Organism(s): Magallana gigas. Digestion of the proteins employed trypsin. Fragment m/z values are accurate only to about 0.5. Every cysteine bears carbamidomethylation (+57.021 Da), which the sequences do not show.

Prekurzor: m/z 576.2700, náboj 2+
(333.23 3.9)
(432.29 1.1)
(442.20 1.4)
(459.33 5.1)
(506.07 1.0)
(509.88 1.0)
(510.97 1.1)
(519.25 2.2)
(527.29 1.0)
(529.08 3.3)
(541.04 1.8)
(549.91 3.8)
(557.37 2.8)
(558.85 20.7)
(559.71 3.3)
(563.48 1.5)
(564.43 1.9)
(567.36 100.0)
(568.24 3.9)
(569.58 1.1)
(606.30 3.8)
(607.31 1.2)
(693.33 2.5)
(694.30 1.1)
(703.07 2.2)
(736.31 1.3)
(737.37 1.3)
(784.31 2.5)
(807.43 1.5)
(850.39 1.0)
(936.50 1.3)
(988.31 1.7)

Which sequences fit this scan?
QSENSSSVWK
Assignment confidence: 99%

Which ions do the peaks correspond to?
333.23 y2 +WK
432.29 y3 +V
519.25 y4 +S
606.30 y5 +S
693.33 y6 +S
459.33 b4
529.08 b5-NH3
567.36 p-H2O²⁺
607.31 y5 M+1
694.30 y6 M+1

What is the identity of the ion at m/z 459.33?
The peak at m/z 459.33 comes from b4, that is, the first 4 residues (QSEN), charge 1+.

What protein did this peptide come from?
peptidylprolyl isomerase (A0A8W8I0U9), residues 470 to 479 (not unique: other genes encoding it, 5).

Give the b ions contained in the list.
b4.